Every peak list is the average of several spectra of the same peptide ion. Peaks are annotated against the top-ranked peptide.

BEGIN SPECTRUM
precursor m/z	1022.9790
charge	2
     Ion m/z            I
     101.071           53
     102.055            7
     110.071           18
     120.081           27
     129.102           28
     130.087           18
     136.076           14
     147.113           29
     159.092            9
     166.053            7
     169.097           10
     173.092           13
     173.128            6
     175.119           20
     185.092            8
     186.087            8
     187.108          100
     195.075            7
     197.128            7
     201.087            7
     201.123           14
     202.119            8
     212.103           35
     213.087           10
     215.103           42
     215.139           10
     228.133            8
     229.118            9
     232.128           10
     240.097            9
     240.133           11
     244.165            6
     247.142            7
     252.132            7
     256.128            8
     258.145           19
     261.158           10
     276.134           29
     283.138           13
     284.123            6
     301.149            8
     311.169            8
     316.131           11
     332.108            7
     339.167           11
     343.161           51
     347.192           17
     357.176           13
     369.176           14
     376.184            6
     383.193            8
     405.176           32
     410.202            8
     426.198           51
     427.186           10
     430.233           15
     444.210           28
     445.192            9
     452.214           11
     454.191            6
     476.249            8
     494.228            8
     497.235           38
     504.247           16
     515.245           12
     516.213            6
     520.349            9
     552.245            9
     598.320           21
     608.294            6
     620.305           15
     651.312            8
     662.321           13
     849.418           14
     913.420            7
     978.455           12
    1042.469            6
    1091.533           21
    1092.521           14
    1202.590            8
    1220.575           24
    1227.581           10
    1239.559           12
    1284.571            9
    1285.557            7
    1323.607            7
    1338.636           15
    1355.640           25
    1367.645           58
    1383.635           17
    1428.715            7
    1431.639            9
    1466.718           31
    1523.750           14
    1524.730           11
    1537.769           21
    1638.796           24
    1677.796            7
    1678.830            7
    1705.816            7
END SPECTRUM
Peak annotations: 147.113 [y1 +K], 369.176 [y3 +AE[Cation:Na]], 516.213 [y4 +M[Oxidation]], 913.420 [y8], 1284.571 [y11 +EIE], 1431.639 [y12 +F], 215.103 [b2 +DV], 343.161 [b3 +Q], 444.210 [b4 +T], 515.245 [b5 +A], 129.102 [y1-H2O], 130.087 [y1-NH3], 452.214 [y4-CH4SO], 620.305 [y6-CH4SO], 849.418 [y8-CH4SO], 978.455 [y9-CH4SO], 1091.533 [y10-CH4SO], 1220.575 [y11-CH4SO], 1367.645 [y12-CH4SO], 1466.718 [y13-CH4SO], 1537.769 [y14-CH4SO], 1638.796 [y15-CH4SO], 426.198 [b4-H2O], 427.186 [b4-NH3], 497.235 [b5-H2O], 187.108 [a2], 283.138 [internal QTA-H2O], 301.149 [internal QTA], 316.131 [internal PAM[Oxidation]], 376.184 [internal VFE], 101.071 [imm. Q], 102.055 [imm. E], 120.081 [imm. F], 1092.521 [y10-CH4SO 13C], 1285.557 [y11 13C]
Assignment: DVQTAVFEIETQPAM[Oxidation]AEK, carrying a sodium ion in place of a proton (+21.982 Da) at an undetermined site
Confidence in the match: very high
From protein: Acetolactate synthase isozyme 1 large subunit (ilvB, P08142) | Protein positions: 173-190

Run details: Sample species: Escherichia coli. Method used for fragmentation: HCD.